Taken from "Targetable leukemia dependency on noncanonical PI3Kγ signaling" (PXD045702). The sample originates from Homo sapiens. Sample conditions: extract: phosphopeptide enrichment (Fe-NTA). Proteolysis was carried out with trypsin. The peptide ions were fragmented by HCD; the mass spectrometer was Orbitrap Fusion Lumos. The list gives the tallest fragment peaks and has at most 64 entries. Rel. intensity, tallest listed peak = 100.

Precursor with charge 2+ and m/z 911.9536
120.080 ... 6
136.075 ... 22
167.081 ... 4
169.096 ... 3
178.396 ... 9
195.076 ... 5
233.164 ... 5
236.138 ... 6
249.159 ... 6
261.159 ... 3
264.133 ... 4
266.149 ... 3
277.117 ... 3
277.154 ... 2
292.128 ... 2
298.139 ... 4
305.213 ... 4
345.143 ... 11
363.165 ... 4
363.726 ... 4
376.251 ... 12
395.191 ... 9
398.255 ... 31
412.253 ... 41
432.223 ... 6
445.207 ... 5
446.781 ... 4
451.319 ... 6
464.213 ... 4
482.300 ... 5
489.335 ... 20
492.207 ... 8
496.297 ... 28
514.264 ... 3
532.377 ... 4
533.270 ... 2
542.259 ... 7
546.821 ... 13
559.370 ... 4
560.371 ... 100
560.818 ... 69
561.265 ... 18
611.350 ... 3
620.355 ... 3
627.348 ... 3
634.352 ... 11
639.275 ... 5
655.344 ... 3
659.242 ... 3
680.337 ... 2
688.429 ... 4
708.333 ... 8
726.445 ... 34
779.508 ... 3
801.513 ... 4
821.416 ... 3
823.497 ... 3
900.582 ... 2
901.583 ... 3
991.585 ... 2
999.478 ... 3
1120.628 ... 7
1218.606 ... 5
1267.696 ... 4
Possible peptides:
1. [TMTpro]-ALAPS[Phospho]PPAEFIYY - 99%
PTMs: a TMTpro tag on the N-terminus and phosphorylation on S5
Molecular formula: C79[13C]7H125N14[15N]2O25P
Mass error: +0.6 ppm
Bond coverage: 6 of 12
Protein: Methyl-CpG-binding domain protein 1 (MBD1, Q9UIS9)
Position in protein: 307-319
Species: Homo sapiens
Peptide ends: one end was not made by the enzyme
Residues whose order the peaks leave open: P4-S5, P6-E9, F10-I11
Ion assignments:
* 345.143 = y2
* 999.478 = y8
* 376.251 = b1
* 489.335 = b2
* 560.371 = b3
* 1218.606 = b9
* 726.445 = b5-H3PO4
* 823.497 = b6-H3PO4
* 991.585 = b8-H3PO4
* 1120.628 = b9-H3PO4
* 1267.696 = b10-H3PO4
* 532.377 = a3
* 266.149 = internal PPA
* 298.139 = internal PAE
* 395.191 = internal PPAE
* 445.207 = internal PAEF
* 542.259 = internal PPAEF
* 655.344 = internal PPAEFI
* 659.242 = internal PS[Phospho]PPAE
* 120.080 = Imm-F
* 136.075 = Imm-Y
* 305.213 = whole tag